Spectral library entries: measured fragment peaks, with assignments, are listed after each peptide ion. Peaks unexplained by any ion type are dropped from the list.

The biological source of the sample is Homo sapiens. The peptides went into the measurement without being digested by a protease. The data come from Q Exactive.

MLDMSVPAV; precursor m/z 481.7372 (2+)
> (70.066) 100 P immonium
> (72.081) 61 V immonium
> (86.097) 46 L/I immonium
> (104.053) 23 M immonium
> (118.086) 26 y1
> (141.102) 19 int(PA-CO)
> (169.097) 37 int(PA)
> (187.108) 3 int(SV)
> (189.123) 10 y2
> (217.137) 15 a2
> (219.080) 3 int(MS)
> (229.118) 3 int(LD)
> (245.131) 5 b2
> (286.176) 27 y3
> (360.158) 16 b3
Match confidence: very high, 98%

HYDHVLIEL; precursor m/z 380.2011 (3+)
> (84.045) 17 E-H2O immonium
> (86.097) 100 L/I immonium
> (102.055) 13 E immonium
> (110.071) 7 H immonium
> (132.101) 28 y1
> (136.075) 18 Y immonium
> (243.131) 4 y2-H2O
> (525.216) 5 a4
> (553.214) 37 b4
> (624.287) 6 a5
> (652.281) 32 b5
> (737.375) 4 a6
> (765.362) 13 b6
Match confidence: very high, 99%